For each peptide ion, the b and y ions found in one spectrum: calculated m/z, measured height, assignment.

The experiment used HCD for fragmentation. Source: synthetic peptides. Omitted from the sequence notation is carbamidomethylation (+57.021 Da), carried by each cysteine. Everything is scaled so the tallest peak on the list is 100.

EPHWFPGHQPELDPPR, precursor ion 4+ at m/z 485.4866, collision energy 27
```
175.119 ... 11 "y1+"
185.116 ... 19 "y3++"
227.103 ... 5 "b2+"
242.629 ... 3 "y4++"
272.172 ... 16 "y2+"
299.171 ... 4 "y5++"
364.162 ... 1 "b3+"
369.224 ... 100 "y3+"
412.219 ... 1 "y7++"
414.879 ... 2 "y11+++"
448.204 ... 1 "b11+++"
484.251 ... 12 "y4+"
494.725 ... 3 "b8++"
544.778 ... 1 "y9++"
550.241 ... 19 "b4+"
558.754 ... 10 "b9++"
573.289 ... 1 "y10++"
597.336 ... 5 "y5+"
607.281 ... 2 "b10++"
621.815 ... 8 "y11++"
671.802 ... 9 "b11++"
697.309 ... 2 "b5+"
728.344 ... 3 "b12++"
823.431 ... 4 "y7+"
```

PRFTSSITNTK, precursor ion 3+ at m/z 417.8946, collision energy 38
```
147.113 ... 28 "y1+"
201.118 ... 7 "b3++"
248.160 ... 59 "y2+"
251.642 ... 4 "b4++"
254.161 ... 51 "b2+"
362.203 ... 26 "y3+"
401.230 ... 13 "b3+"
463.251 ... 100 "y4+"
502.277 ... 24 "b4+"
553.285 ... 5 "b10++"
576.335 ... 18 "y5+"
589.309 ... 16 "b5+"
663.367 ... 15 "y6+"
676.341 ... 41 "b6+"
```

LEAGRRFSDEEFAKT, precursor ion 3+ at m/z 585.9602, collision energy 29
```
120.066 ... 7 "y1+"
243.134 ... 2 "b2+"
248.160 ... 8 "y2+"
314.171 ... 1 "b3+"
319.198 ... 1 "y3+"
342.201 ... 1 "b6++"
459.251 ... 1 "b8++"
466.266 ... 1 "y4+"
516.765 ... 17 "b9++"
527.294 ... 1 "b5+"
581.286 ... 6 "b10++"
645.807 ... 31 "b11++"
683.395 ... 1 "b6+"
719.341 ... 44 "b12++"
724.351 ... 1 "y6+"
754.860 ... 100 "b13++"
818.908 ... 18 "b14++"
1032.522 ... 1 "b9+"
```

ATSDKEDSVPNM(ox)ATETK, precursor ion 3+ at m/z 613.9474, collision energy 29
```
147.113 ... 5 "y1+"
173.092 ... 6 "b2+"
248.160 ... 11 "y2+"
375.151 ... 2 "b4+"
405.687 ... 2 "y7++"
454.213 ... 100 "y8++"
478.251 ... 5 "y4+"
503.246 ... 3 "b5+"
549.288 ... 6 "y5+"
604.777 ... 8 "y11++"
696.323 ... 6 "y6+"
733.346 ... 3 "y13++"
747.316 ... 6 "b7+"
810.366 ... 10 "y7+"
834.348 ... 36 "b8+"
907.419 ... 57 "y8+"
933.416 ... 29 "b9+"
1144.512 ... 2 "b11+"
```